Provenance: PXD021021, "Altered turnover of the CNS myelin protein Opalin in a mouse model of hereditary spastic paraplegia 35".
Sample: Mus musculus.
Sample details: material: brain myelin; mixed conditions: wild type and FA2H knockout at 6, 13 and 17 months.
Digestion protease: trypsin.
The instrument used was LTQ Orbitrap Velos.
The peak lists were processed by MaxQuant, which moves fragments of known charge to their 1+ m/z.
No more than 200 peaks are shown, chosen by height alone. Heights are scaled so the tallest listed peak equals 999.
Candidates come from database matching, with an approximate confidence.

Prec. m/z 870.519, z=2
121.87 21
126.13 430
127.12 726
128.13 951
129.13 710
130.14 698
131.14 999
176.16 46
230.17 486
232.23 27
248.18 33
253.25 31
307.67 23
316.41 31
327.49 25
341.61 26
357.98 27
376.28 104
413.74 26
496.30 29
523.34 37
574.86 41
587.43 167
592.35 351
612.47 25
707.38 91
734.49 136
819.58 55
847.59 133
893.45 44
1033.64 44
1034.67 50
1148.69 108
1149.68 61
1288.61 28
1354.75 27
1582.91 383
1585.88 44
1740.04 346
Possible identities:
1) [+229.1629]-K[+229.1629]FIWN[+0.9840]SEK[+229.1629]: 99%
PTMs: a TMT 6/10/11-plex tag on the N-terminus, a TMT 6/10/11-plex tag on K1, deamidation on N5 and a TMT 6/10/11-plex tag on K8
Elemental formula: C74[13C]12H133N14[15N]3O20
Monoisotopic mass: 1739.0226 Da
Share of listed intensity explained: 87%
Bond coverage: 6 of 7
Protein match: Sodium/potassium-transporting ATPase subunit beta-1 (Atp1b1, P14094)
Organism: Mus musculus
Order not shown by the fragments: S6-E7
Peak annotations: y1+ = 376.28, y3+ = 592.35, y4+ = 707.38, y5+ = 893.45, b1+ = 587.43, b2+ = 734.49, b3+ = 847.59, b4+ = 1033.64, b5+ = 1148.69, b5++ = 574.86, a3+ = 819.58, precursor+ = 1740.04, whole tag = 230.17, tag reporter = 126.13, tag reporter = 127.12, tag reporter = 128.13, tag reporter = 129.13, tag reporter = 130.14, tag reporter = 131.14